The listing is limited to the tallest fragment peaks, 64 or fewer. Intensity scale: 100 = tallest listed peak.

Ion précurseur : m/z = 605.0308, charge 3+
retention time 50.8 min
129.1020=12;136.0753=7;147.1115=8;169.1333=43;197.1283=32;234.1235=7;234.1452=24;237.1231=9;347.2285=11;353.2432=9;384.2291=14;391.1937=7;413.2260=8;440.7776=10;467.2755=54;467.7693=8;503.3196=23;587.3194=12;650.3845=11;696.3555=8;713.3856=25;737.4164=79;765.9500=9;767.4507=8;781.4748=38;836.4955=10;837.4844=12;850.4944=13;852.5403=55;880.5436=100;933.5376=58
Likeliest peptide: LGLLRPMVPVSFGVISK (confidence 0.99)
Modified residues: none; Explained intensity: 74%; Bonds covered: 10 of 16; Precursor neutral mass: 1812.071 Da
Identified fragments: 129.1020 -> y_1-18, 147.1115 -> y_1, 169.1333 -> int(VP-28), 197.1283 -> int(VP), 234.1452 -> y_2, 347.2285 -> y_3, 440.7776 -> b_8^2, 467.2755 -> y_9^2, 503.3196 -> y_5, 587.3194 -> int(PVSFGV), 650.3845 -> y_6, 737.4164 -> y_7, 781.4748 -> b_7, 836.4955 -> y_8, 850.4944 -> y_16^2, 880.5436 -> b_8, 933.5376 -> y_9

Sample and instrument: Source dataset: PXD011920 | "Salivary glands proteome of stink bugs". Sample conditions: material: salivary glands (mature females); extract: soluble protein, trypsin digest. The protease used was trypsin. Spectrometer: Q Exactive Plus.